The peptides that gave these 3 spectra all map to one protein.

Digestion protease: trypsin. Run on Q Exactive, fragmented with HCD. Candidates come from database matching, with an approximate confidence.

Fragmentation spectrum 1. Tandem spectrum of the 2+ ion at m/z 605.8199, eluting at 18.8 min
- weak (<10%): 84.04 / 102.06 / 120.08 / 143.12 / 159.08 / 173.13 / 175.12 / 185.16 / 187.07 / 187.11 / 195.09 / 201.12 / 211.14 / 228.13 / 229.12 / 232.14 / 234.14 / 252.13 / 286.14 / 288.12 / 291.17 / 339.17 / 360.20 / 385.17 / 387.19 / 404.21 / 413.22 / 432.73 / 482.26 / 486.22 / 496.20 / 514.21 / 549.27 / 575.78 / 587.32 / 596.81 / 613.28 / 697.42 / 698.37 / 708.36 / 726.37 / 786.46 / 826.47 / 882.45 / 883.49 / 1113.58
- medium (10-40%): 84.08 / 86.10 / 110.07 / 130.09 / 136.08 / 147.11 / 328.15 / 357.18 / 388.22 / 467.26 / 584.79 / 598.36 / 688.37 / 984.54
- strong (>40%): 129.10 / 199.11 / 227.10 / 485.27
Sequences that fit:
#1 PETGEVLPPGSK - 0.99
Ions assigned:
ion	m/z
y5	485.27
a2	199.11
b2	227.10
y1-18	129.10
imm L/I	86.10
imm K-17	84.08
y10	984.54
y1	147.11
y4	388.22
a4	357.18
b3	328.15
y5-18	467.26
y1-17	130.09
y6	598.36
y9	883.49
b5	514.21
imm E	102.06
internal ETG	288.12
internal EV-28	201.12
prec-18^2	596.81
internal TGEV	387.19
y11	1113.58
b6	613.28
y7	697.42
internal GE	187.07
y2	234.14
imm E-18	84.04
internal GEV	286.14
internal EV	229.12
b7	726.37
internal PPGS	339.17
y3	291.17
internal TG	159.08
b4	385.17
a7	698.37
internal LP	211.14
a5	486.22
internal PPG	252.13
b5-18	496.20
b7-18	708.36
y8	826.47

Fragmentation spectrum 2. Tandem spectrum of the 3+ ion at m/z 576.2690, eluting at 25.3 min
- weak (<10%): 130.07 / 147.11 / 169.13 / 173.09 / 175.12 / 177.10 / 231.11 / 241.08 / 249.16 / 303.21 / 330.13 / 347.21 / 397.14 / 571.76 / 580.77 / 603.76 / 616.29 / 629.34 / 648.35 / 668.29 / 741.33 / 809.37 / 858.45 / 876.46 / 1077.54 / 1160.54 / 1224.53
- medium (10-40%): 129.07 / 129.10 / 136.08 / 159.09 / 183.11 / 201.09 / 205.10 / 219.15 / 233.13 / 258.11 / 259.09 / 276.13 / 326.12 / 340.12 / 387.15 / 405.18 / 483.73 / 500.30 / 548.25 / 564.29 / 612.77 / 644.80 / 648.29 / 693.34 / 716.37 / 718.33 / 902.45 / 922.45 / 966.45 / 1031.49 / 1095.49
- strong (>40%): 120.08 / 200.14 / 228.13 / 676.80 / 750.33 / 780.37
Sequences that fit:
#1 AGVFGAEQ(deam)WSENM(ox)RK - 0.99
Ions assigned:
ion	m/z
imm F	120.08
y11^2	676.80
b3	228.13
y12^2	750.33
a3	200.14
y6	780.37
internal FG	205.10
y7	966.45
y6-64	716.37
y7-64	902.45
b2	129.07
y11-64^2	644.80
y12-64^2	718.33
y1-18	129.10
internal GAE	258.11
internal FGA	276.13
y10^2	648.29
internal EQ(deam)	259.09
y9^2	612.77
imm W	159.09
y8	1095.49
internal AE	201.09
y8-64	1031.49
internal GAEQ(deam)	387.15
y8^2	548.25
y5	693.34
y7^2	483.73
y4	564.29
internal FGAE	405.18
y4-64	500.30
internal FG-28	177.10
y9-18^2	603.76
y5-64	629.34
y9	1224.53
y10-64^2	616.29
internal AEQ(deam)	330.13
y9-64	1160.54
y1	147.11
y12-18^2	741.33
y9-64^2	580.77
y2	303.21
internal EQ(deam)-18	241.08
internal AE-28	173.09

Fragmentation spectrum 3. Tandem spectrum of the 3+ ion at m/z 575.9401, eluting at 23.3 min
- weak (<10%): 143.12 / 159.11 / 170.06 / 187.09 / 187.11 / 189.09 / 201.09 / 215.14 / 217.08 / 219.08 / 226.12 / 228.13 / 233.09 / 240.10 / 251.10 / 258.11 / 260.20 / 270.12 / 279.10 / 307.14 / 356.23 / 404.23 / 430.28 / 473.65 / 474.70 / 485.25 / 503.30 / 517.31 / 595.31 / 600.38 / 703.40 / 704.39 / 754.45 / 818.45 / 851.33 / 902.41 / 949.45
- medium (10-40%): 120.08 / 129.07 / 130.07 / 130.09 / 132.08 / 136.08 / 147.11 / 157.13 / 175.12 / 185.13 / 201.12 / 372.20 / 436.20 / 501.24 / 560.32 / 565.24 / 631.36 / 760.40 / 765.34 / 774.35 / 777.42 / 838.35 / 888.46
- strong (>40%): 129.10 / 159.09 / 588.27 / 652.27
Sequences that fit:
#1 KAGVFGAEQWSENM(ox)R - 0.99
Ions assigned:
ion	m/z
imm W	159.09
y5-64	588.27
y5	652.27
b3-18^2	120.08
y6-64	774.35
y1	175.12
b7	631.36
y6	838.35
b9	888.46
b8	760.40
y4	565.24
y3	436.20
y4-64	501.24
b6	560.32
y3-64	372.20
internal GAE	258.11
b4	356.23
internal GAE-18	240.10
y7-64	902.41
y7-18^2	474.70
b5	503.30
internal AGV	228.13

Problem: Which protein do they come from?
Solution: Phenylacetate-coenzyme A ligase (Cthe_0615, A3DD21, Acetivibrio thermocellus).

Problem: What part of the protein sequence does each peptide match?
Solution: KAGVFGAEQWSENMR (206-220), AGVFGAEQWSENMRK (207-221), PETGEVLPPGSK (269-280).

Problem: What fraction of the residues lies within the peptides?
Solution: Covered: 28 of 433 residues = 6%.